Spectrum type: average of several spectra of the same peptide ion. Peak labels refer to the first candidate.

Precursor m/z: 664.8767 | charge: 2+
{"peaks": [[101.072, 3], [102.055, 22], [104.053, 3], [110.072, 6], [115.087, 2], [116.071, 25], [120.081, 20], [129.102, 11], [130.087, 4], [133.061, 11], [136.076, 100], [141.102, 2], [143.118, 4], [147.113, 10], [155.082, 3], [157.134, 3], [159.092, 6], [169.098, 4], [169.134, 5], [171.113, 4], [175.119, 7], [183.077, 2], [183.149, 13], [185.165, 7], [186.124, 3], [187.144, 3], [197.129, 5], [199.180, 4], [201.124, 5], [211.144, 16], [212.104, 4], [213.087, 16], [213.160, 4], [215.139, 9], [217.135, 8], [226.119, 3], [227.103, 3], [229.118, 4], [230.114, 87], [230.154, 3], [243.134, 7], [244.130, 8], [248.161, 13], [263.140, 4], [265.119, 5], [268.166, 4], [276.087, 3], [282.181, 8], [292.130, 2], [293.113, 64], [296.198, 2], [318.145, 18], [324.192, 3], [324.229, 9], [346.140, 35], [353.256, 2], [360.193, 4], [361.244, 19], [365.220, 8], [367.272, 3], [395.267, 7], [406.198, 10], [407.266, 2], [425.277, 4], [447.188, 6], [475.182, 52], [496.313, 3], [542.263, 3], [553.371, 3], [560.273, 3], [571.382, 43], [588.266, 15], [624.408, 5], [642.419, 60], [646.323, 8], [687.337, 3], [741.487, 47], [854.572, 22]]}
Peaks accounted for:
y1+ +K 147.113
y2+ +T 248.161
y3+ +L 361.244
y5+ +PI 571.382
y6+ +A 642.419
y7+ +V 741.487
y8+ +L 854.572
b2+ +E(-18.01)A 183.077
b3+ +Y 346.140
b4+ +E 475.182
b5+ +L 588.266
b6+ +V 687.337
y1-H2O+ 129.102
y1-NH3+ 130.087
y2-H2O+ 230.154
y5-H2O+ 553.371
y6-H2O+ 624.408
a2+ 155.082
a3+ 318.145
a4+ 447.188
a5+ 560.273
int(AP-CO) 141.102
int(VA-CO) 143.118
int(AP) 169.098
int(VA) 171.113
int(PI-CO) 183.149
int(LV-CO) 185.165
int(LT-CO) 187.144
int(LT-H2O) 197.129
int(PI) 211.144
int(LV) 213.160
int(LT) 215.139
int(EL) 243.134
int(YE-CO) 265.119
int(VAP) 268.166
int(API) 282.181
int(YE) 293.113
int(PIL) 324.229
int(APIL) 395.267
int(YEL) 406.198
int(PILT) 425.277
immonium E 102.055
immonium Y 136.076
Suggested sequence: E(-18.01)AYELVAPILTK (0.99)
PTMs: cyclisation to pyroglutamate on E1 | Calculated monoisotopic mass: 1327.7388 Da | Explained intensity: 71% | Backbone bonds with an ion: 9 of 11 | Protein match: 6-phosphogluconate dehydrogenase, decarboxylating (gnd, P00350) | Organism: Escherichia coli | Order taken from the database: E1-A2, P8-I9

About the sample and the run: Sample: Escherichia coli. Fragmentation method: HCD.